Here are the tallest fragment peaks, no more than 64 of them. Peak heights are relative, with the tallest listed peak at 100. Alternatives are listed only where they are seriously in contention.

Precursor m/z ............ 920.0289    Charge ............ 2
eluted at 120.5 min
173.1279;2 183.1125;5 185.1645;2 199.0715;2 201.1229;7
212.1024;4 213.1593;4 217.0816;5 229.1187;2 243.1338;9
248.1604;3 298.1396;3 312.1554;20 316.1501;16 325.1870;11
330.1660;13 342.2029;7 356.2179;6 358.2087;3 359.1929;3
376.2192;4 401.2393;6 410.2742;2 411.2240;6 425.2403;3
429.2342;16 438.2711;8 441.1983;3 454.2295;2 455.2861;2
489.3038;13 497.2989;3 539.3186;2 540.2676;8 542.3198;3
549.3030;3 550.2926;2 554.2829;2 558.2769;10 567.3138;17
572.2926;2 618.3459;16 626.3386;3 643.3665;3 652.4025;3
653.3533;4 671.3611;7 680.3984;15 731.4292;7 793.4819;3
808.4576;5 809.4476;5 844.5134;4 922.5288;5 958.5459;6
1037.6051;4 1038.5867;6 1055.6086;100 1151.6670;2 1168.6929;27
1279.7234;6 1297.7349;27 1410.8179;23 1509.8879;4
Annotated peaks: 248.1604 y2 +TK, 376.2192 y3 +Q, 489.3038 y4 +I, 618.3459 y5 +E, 731.4292 y6 +I, 844.5134 y7 +L, 1055.6086 y9 +PN, 1168.6929 y10 +L, 1297.7349 y11 +E, 1410.8179 y12 +L, 1509.8879 y13 +V, 201.1229 b2 +IS, 330.1660 b3 +E, 429.2342 b4 +V, 542.3198 b5 +L, 671.3611 b6 +E, 358.2087 y3-H2O, 359.1929 y3-NH3, 1037.6051 y9-H2O, 1038.5867 y9-NH3, 1151.6670 y10-NH3, 1279.7234 y11-H2O, 183.1125 b2-H2O, 312.1554 b3-H2O, 411.2240 b4-H2O, 653.3533 b6-H2O, 173.1279 a2, 401.2393 a4, 643.3665 a6, 185.1645 internal VL-CO, 199.0715 internal SE-H2O, 212.1024 internal PN, 213.1593 internal VL, 217.0816 internal SE, 229.1187 internal EV, 243.1338 internal LE, 298.1396 internal SEV-H2O, 316.1501 internal SEV, 325.1870 internal LPN, 342.2029 internal EVL, 356.2179 internal LEL, 438.2711 internal LPNL, 454.2295 internal ELPN, 455.2861 internal VLEL, 567.3138 internal PNLIE, 680.3984 internal PNLIEI
Leading candidate: ISEVLELPNLIEIQTK (near certain)
PTMs: none | Molecular formula: C83H143N19O27 | Calculated mass: 1838.0401 Da | Error: +1.7 ppm | Explained intensity: 87% | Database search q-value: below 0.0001 | Source protein: DNA-directed RNA polymerase subunit beta (rpoB, Q932F8)

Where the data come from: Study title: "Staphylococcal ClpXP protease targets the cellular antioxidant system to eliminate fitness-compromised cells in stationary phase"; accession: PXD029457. Organism: Staphylococcus aureus. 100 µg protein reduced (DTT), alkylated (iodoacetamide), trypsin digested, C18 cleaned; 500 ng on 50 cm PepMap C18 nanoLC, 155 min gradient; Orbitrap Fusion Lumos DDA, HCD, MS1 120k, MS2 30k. Protein cleavage by trypsin. Spectrometer: Orbitrap Fusion Lumos.